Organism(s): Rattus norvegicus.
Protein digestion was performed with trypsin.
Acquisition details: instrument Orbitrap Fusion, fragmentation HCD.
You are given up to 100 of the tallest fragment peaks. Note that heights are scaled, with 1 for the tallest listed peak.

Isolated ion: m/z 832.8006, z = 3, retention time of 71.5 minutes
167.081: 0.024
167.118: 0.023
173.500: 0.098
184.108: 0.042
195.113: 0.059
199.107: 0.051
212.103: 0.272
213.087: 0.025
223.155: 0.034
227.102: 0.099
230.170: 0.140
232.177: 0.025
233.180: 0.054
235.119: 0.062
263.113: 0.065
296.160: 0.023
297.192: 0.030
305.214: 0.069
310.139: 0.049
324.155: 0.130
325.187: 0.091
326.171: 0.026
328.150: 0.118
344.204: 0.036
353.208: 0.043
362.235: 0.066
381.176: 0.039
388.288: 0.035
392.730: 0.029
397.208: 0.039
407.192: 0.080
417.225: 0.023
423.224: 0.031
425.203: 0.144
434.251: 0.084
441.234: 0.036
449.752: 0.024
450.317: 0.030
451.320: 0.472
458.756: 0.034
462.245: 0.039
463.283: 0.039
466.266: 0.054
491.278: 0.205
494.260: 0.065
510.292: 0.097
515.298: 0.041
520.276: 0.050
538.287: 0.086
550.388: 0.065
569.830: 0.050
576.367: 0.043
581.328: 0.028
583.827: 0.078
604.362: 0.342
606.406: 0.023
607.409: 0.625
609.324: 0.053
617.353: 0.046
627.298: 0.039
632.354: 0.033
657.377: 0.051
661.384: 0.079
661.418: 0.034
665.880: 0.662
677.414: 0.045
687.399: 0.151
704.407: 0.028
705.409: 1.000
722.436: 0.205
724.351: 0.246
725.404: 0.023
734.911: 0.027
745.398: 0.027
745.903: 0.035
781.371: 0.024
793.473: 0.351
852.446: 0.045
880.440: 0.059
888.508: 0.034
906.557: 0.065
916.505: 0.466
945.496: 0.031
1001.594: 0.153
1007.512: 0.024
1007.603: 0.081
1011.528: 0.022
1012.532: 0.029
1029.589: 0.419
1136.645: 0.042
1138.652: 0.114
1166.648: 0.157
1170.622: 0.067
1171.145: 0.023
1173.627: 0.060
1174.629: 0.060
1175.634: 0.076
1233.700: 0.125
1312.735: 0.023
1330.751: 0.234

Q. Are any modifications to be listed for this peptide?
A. Yes, list a TMTpro tag on the N-terminus and a TMTpro tag on K18.

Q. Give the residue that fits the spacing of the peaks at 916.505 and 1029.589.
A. With a residue mass of 113.084, leucine or isoleucine (L/I) matches the gap of 113.084.

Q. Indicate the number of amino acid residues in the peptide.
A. Length: 18 residues.

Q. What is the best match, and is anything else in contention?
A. [+304.2071]-GELTPNLHPPETIADGVK[+304.2071], probability 0.99

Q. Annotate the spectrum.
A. int(PP-CO) = 167.12 | int(PN-CO) = 184.11 | int(PP) = 195.11 | int(TP) = 199.11 | int(PN) = 212.10 | int(PE) = 227.10 | int(HP) = 235.12 | intact tag = 305.21 | int(PET-H2O) = 310.14 | int(PPE) = 324.16 | int(PNL) = 325.19 | int(PET) = 328.15 | y4-NH3^2+ = 353.21 | b1 = 362.24 | int(PPET) = 425.20 | int(ELTP) = 441.23 | y1 = 451.32 | int(PNLH) = 462.25 | a2 = 463.28 | b2 = 491.28 | int(PPETI) = 538.29 | y2 = 550.39 | a3 = 576.37 | b8^2+ = 583.83 | b3 = 604.36 | y3 = 607.41 | int(PPETIA) = 609.32 | y9^2+ = 617.35 | int(PETIAD) = 627.30 | b9^2+ = 632.35 | y10^2+ = 665.88 | a4 = 677.41 | b4-H2O = 687.40 | b4 = 705.41 | y4 = 722.44 | y11-H2O^2+ = 725.40 | b11^2+ = 745.40 | b11^2+ M+1 = 745.90 | y5 = 793.47 | a6 = 888.51 | y6 = 906.56 | b6 = 916.51 | b15^2+ = 945.50 | a7 = 1001.59 | y7 = 1007.60 | b7 = 1029.59 | y8 = 1136.65 | a8 = 1138.65 | b8 = 1166.65 | y9 = 1233.70 | y10-H2O = 1312.74 | y10 = 1330.75